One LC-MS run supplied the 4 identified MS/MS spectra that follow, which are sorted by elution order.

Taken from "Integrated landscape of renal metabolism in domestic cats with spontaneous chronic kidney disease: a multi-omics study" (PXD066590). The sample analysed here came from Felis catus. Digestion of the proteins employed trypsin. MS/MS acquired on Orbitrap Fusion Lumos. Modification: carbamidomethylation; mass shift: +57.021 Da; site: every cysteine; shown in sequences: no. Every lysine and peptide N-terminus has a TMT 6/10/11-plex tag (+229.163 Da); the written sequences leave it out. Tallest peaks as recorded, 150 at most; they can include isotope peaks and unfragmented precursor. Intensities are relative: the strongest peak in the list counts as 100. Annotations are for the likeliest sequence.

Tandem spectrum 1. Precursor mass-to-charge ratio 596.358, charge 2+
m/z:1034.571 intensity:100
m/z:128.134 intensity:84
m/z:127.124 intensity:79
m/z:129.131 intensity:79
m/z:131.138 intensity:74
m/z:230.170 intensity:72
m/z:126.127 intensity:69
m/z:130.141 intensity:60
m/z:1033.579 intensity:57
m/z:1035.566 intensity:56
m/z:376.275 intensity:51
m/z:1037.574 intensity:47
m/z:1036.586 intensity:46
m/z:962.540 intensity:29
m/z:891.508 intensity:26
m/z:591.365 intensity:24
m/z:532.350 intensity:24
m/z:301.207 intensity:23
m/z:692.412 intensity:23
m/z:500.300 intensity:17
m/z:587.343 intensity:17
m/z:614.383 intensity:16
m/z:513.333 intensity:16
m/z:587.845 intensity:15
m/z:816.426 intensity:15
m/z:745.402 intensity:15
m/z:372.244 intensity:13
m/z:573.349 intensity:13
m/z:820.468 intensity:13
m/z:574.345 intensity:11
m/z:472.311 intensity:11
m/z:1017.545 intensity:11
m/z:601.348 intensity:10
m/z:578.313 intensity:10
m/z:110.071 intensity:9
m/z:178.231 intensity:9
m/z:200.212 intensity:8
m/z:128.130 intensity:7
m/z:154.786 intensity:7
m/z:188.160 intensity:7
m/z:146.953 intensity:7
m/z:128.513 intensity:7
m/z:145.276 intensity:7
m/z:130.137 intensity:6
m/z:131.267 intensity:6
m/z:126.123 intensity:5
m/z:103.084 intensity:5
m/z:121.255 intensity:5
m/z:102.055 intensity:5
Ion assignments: [(376.28, "y1 +K"), (591.37, "y4 +GSA"), (692.41, "y5 +T"), (820.47, "y6 +Q"), (891.51, "y7 +A"), (301.21, "b1 +A"), (372.24, "b2 +A"), (500.30, "b3 +Q"), (601.35, "b4 +T"), (745.40, "b6 +GS"), (573.35, "y4-H2O"), (472.31, "a3"), (230.17, "tag ion"), (126.12, "reporter ion"), (126.13, "reporter ion"), (127.12, "reporter ion"), (128.13, "reporter ion"), (128.13, "reporter ion"), (129.13, "reporter ion"), (130.14, "reporter ion"), (130.14, "reporter ion"), (131.14, "reporter ion")]
Best candidate: AAQTGSAK
Assignment confidence: 99%
Formula: C45[13C]8H92N12[15N]2O16 | Share of listed intensity explained: 58% | Backbone bonds with an ion: 6 of 7 | Protein match: Small RNA binding exonuclease protection factor La (SSB, A0ABI7ZJN1)

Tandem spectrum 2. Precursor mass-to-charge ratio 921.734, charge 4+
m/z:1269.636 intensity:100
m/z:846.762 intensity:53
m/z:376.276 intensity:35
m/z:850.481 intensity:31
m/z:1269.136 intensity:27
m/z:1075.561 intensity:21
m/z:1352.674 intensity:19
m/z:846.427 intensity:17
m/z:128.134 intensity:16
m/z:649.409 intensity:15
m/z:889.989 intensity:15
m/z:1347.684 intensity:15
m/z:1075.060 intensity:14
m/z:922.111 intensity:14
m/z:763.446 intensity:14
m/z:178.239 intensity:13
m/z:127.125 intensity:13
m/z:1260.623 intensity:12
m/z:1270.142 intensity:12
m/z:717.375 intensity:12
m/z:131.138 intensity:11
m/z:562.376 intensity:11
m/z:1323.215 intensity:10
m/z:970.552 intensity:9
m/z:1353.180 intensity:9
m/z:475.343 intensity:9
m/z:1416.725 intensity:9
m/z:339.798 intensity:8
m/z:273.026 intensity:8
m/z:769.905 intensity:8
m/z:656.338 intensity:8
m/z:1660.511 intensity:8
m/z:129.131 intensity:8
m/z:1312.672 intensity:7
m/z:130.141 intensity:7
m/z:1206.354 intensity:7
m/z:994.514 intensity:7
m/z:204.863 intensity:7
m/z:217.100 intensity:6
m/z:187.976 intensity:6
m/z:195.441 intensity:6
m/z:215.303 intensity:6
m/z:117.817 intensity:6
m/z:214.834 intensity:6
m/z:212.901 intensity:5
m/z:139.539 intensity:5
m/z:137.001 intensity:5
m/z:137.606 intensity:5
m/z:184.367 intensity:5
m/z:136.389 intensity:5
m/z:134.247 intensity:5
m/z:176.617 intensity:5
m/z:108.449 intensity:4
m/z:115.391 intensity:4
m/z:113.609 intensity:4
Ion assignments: [(376.28, "y1 +K"), (475.34, "y2 +V"), (562.38, "y3 +S"), (649.41, "y4 +S"), (763.45, "y5 +N"), (850.48, "y6 +S"), (970.55, "b6"), (656.34, "b9++ +PED"), (769.91, "b11++ +VQ"), (1075.06, "b16++"), (1269.14, "b20++"), (846.43, "b20+++"), (1260.62, "b20-NH3++"), (1352.67, "b22-NH3++"), (127.13, "reporter ion"), (128.13, "reporter ion"), (129.13, "reporter ion"), (130.14, "reporter ion"), (131.14, "reporter ion"), (1075.56, "b16++ 13C"), (1353.18, "b22-NH3++ 13C")]
Best candidate: IRDQEVPEDVQIRPEDVSSDPSISNSSVK
Assignment confidence: 90%
Formula: C150[13C]8H261N41[15N]2O57 | Share of listed intensity explained: 45% | Backbone bonds with an ion: 11 of 28 | Protein match: Phosphatase 2A Regulatory Subunit A helical domain-containing protein (PPP4R1, A0ABI7WBY1)

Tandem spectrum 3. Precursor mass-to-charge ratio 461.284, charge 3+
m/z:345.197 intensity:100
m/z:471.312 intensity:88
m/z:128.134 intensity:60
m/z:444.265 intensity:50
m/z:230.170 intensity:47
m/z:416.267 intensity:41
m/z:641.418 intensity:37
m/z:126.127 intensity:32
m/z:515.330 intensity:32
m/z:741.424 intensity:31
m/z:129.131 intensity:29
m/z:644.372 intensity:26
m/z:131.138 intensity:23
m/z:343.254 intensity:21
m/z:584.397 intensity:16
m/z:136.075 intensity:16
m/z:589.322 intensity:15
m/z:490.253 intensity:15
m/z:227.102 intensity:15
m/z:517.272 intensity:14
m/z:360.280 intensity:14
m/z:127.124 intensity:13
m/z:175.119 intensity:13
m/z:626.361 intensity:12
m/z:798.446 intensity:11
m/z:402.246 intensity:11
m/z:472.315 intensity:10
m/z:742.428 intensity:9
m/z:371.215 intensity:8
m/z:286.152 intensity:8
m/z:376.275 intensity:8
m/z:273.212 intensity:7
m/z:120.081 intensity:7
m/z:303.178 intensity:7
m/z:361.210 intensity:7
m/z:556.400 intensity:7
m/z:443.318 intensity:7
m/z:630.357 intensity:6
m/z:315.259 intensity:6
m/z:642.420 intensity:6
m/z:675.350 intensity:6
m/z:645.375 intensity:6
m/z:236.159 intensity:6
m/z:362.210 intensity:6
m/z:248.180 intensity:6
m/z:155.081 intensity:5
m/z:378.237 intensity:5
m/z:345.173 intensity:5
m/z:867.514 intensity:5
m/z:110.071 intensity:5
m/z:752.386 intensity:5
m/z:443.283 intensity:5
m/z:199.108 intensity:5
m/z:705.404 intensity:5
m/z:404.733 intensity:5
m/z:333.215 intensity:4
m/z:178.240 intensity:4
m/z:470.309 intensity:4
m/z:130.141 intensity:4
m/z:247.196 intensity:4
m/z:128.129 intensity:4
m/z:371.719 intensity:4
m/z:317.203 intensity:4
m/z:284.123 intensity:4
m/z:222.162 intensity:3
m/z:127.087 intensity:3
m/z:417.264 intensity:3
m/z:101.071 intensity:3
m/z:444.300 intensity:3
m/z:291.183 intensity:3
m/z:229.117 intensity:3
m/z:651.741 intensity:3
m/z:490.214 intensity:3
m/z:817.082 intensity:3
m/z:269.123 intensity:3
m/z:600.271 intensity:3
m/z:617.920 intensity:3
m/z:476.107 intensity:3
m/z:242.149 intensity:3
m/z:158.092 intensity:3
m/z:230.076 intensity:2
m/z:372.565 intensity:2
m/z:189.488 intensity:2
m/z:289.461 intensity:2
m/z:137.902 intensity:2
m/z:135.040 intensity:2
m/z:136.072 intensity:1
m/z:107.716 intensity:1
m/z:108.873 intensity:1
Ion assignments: [(175.12, "y1 +R"), (303.18, "y2 +Q"), (515.33, "y4 +VL"), (644.37, "y5 +E"), (741.42, "y6 +P"), (371.22, "y6++"), (798.45, "y7 +G"), (343.25, "b1 +L"), (471.31, "b2 +Q"), (584.40, "b3 +L"), (641.42, "b4 +G"), (867.51, "b6 +PE"), (158.09, "y1-NH3"), (286.15, "y2-NH3"), (626.36, "y5-H2O"), (315.26, "a1"), (443.32, "a2"), (556.40, "a3"), (127.09, "int(GP-CO)"), (155.08, "int(GP)"), (199.11, "int(PE-CO)"), (227.10, "int(PE)"), (229.12, "int(EV)"), (242.15, "int(QL)"), (284.12, "int(GPE)"), (101.07, "imm Q"), (230.17, "tag ion"), (126.13, "reporter ion"), (127.12, "reporter ion"), (128.13, "reporter ion"), (128.13, "reporter ion"), (129.13, "reporter ion"), (130.14, "reporter ion"), (131.14, "reporter ion"), (371.72, "y6++ 13C"), (472.32, "b2 13C"), (642.42, "b4 13C"), (645.38, "y5 13C"), (742.43, "y6 13C")]
Best candidate: LQLGPEVLQR
Assignment confidence: 99%
Formula: C59[13C]4H109N16[15N]O17 | Share of listed intensity explained: 59% | Backbone bonds with an ion: 8 of 9 | Protein match: Alpha-methylacyl-CoA racemase (SLC45A2, A0ABI7Y157)

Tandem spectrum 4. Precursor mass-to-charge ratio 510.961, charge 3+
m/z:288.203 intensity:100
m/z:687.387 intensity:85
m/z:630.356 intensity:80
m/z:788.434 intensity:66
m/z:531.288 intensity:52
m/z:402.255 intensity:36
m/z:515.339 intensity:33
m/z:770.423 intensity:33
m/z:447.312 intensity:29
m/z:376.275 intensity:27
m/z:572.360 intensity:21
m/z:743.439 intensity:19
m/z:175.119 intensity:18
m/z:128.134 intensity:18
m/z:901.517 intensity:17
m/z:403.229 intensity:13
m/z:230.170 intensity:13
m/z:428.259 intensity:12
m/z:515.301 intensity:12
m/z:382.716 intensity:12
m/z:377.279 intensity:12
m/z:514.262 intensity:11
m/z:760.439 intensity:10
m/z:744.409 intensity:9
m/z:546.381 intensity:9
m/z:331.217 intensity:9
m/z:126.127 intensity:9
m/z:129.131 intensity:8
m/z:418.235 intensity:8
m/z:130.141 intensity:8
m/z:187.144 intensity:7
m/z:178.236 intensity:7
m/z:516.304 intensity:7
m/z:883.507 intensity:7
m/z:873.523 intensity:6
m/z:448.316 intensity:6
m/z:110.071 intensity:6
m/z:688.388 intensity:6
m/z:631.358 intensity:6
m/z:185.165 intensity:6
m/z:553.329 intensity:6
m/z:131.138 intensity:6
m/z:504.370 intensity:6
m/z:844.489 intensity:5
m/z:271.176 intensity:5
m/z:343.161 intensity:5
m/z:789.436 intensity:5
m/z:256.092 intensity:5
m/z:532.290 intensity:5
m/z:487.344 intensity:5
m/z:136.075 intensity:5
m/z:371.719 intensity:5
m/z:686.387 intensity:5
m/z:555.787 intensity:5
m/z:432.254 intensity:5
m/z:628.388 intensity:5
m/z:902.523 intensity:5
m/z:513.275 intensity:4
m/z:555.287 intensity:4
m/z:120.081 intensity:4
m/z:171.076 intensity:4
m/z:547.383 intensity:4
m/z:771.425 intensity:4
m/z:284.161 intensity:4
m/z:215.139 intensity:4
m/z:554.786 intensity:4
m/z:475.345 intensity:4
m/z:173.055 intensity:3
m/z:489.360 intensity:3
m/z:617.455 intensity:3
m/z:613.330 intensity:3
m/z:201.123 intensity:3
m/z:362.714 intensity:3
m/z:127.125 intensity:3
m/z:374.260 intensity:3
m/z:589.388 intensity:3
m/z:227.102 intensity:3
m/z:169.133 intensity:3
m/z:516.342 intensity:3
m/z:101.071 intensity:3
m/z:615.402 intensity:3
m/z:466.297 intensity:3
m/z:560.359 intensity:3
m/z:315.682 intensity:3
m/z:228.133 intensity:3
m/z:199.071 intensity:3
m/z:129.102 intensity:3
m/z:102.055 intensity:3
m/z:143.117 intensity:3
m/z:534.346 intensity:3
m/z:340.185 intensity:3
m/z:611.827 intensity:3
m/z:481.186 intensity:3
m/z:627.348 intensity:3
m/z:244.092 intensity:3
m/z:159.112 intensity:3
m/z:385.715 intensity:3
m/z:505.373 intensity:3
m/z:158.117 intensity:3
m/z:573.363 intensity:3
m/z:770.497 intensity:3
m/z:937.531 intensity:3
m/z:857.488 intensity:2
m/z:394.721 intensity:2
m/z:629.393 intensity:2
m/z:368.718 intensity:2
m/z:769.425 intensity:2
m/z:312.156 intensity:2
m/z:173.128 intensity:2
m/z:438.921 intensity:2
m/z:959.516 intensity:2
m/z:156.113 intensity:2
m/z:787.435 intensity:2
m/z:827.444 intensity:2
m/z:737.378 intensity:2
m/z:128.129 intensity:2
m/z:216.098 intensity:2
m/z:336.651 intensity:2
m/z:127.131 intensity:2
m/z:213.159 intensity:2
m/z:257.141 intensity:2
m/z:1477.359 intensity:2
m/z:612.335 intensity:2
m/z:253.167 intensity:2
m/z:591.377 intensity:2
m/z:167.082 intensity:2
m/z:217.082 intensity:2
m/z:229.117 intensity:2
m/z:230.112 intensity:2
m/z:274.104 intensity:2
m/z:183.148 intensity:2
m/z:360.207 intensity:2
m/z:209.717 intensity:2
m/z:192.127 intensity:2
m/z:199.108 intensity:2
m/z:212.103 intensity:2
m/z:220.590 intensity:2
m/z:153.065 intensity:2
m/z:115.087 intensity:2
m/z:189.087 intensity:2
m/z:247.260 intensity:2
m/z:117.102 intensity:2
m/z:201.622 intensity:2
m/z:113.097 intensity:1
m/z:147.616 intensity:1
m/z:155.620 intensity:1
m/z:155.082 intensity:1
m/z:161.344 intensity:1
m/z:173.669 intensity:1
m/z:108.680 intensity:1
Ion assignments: [(175.12, "y1 +R"), (288.20, "y2 +I"), (403.23, "y3 +D"), (531.29, "y4 +Q"), (630.36, "y5 +V"), (315.68, "y5++"), (743.44, "y6 +L"), (844.49, "y7 +T"), (959.52, "y8 +D"), (331.22, "b1 +T"), (402.26, "b2 +A"), (515.34, "b3 +I"), (572.36, "b4 +G"), (687.39, "b5 +D"), (788.43, "b6 +T"), (901.52, "b7 +L"), (271.18, "y2-NH3"), (513.28, "y4-H2O"), (514.26, "y4-NH3"), (257.14, "y4-H2O++"), (613.33, "y5-NH3"), (770.42, "b6-H2O"), (883.51, "b7-H2O"), (374.26, "a2"), (487.34, "a3"), (760.44, "a6"), (873.52, "a7"), (173.06, "int(GD)"), (185.17, "int(LV-CO)"), (187.14, "int(TL-CO)"), (189.09, "int(DT-CO)"), (199.07, "int(DT-H2O)"), (201.12, "int(DI-CO)"), (213.16, "int(LV)"), (215.14, "int(TL)"), (216.10, "int(QD-CO)"), (217.08, "int(DT)"), (228.13, "int(VQ)"), (229.12, "int(DI)"), (244.09, "int(QD)"), (256.09, "int(GDT-H2O)"), (274.10, "int(GDT)"), (343.16, "int(VQD)"), (101.07, "imm Q"), (230.17, "tag ion"), (126.13, "reporter ion"), (127.13, "reporter ion"), (127.13, "reporter ion"), (128.13, "reporter ion"), (128.13, "reporter ion"), (129.13, "reporter ion"), (130.14, "reporter ion"), (131.14, "reporter ion"), (516.34, "b3 13C"), (532.29, "y4 13C"), (573.36, "b4 13C"), (631.36, "y5 13C"), (688.39, "b5 13C"), (771.43, "b6-H2O 13C"), (789.44, "b6 13C"), (902.52, "b7 13C")]
Best candidate: TAIGDTLVQDIR
Assignment confidence: 99%
Formula: C63[13C]4H116N17[15N]O22 | Share of listed intensity explained: 69% | Backbone bonds with an ion: 11 of 11 | Protein match: Phenazine biosynthesis like protein domain containing (PBLD, A0ABI7ZBV2)